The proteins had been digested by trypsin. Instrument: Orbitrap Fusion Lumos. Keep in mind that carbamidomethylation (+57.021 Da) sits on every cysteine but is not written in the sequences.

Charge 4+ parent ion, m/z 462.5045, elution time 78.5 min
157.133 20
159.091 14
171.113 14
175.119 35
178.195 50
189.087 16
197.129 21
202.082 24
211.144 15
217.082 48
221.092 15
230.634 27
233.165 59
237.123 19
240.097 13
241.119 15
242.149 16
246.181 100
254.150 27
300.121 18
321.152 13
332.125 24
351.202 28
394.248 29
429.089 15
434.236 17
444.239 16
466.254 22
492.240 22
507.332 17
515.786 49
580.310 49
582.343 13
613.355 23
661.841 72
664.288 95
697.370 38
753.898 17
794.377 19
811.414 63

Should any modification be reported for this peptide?
None.

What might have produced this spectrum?
QLVAIYEVLKDDERR
Match confidence: very high
Other possibilities: none

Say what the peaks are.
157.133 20 ?
159.091 14 ?
171.113 14 ?
175.119 35 y1
178.195 50 ?
189.087 16 ?
197.129 21 ?
202.082 24 ?
211.144 15 ?
217.082 48 ?
221.092 15 ?
230.634 27 y3++
233.165 59 ?
237.123 19 ?
240.097 13 ?
241.119 15 ?
242.149 16 b2
246.181 100 ?
254.150 27 ?
300.121 18 ?
321.152 13 ?
332.125 24 ?
351.202 28 ?
394.248 29 b4-H2O
429.089 15 ?
434.236 17 ?
444.239 16 ?
466.254 22 y7++
492.240 22 ?
507.332 17 b5-H2O
515.786 49 y8++
580.310 49 y9++
582.343 13 ?
613.355 23 ?
661.841 72 y10++
664.288 95 ?
697.370 38 ?
753.898 17 y12++
794.377 19 ?
811.414 63 ?